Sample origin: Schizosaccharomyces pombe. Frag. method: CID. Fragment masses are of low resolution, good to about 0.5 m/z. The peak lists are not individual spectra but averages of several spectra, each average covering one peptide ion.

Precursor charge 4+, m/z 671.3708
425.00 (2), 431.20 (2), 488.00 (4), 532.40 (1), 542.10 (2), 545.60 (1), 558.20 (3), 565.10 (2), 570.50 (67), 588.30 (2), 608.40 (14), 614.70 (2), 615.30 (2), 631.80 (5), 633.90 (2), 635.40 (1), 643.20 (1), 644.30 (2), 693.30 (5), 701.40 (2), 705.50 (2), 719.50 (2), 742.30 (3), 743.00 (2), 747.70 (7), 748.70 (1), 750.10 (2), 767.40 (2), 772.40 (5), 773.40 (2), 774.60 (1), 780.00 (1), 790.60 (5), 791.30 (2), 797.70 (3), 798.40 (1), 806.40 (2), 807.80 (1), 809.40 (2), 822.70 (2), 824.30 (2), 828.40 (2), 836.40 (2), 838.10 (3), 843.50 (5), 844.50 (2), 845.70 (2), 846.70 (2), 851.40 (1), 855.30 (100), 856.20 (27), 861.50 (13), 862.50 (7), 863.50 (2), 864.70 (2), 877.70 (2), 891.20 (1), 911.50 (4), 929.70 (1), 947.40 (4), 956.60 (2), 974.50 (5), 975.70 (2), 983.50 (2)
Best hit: EALEYLAALPQQQIAVITHSAFIR [very strong, 99%]
Modified residues: none
Chemical formula: C123H196N32O35
Calculated monoisotopic mass: 2681.4541 Da
Explained intensity: 63%
Bond coverage: 2 of 23
Peak labels:
855.30 y15^2
570.50 y15^3
608.40 y16^3
861.50 b8
862.50 b8 iso1
772.40 b7-H2O
974.50 b9
843.50 b8-H2O
911.50 y16^2
701.40 b6-H2O
588.30 b5-H2O
844.50 b8-H2O iso1
773.40 b7-H2O iso1